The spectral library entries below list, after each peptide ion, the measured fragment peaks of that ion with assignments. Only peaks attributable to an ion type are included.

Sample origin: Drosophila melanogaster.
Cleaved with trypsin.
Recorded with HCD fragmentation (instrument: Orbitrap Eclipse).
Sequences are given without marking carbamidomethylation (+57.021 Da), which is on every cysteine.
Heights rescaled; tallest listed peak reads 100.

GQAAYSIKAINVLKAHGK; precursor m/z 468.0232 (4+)
169.061   100 [b2-NH3] / 186.087   98 [b2] / 186.123   36 [y2-H2O] / 204.134   62 [y2] / 341.193   62 [y3] / 412.230   64 [y4] / 502.280   58 [b10^2] / 514.644   36 [y14^3] / 525.825   49 [y10^2] / 540.324   100 [y5] /
589.872   100 [y11^2] / 653.409   93 [y6] / 689.929   79 [y13^2] / 752.477   38 [y7] / 771.461   60 [y14^2] / 866.520   70 [y8] / 979.606   41 [y9] / 1050.640   57 [y10]
ID confidence: confident, 99%

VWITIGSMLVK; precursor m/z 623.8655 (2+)
129.102   80 [y1-H2O] / 130.086   19 [y1-NH3] / 147.113   27 [y1] / 159.091   22 [imm. W] / 240.134   7 [internal-IGS-H2O] / 246.181   8 [y2] / 258.146   5 [internal-IGS] / 258.160   56 [a2] / 286.155   93 [b2] / 359.266   9 [y3] /
389.186   11 [internal-IGSM] / 399.239   6 [b3] / 482.276   10 [b4-H2O] / 500.286   5 [b4] / 634.359   43 [y6] / 747.443   30 [y7] / 848.490   85 [y8] / 943.571   5 [y9-H2O] / 961.574   100 [y9] / 1147.644   7 [y10] /
1148.643   9 [y10 M+1]
ID confidence: confident, 99%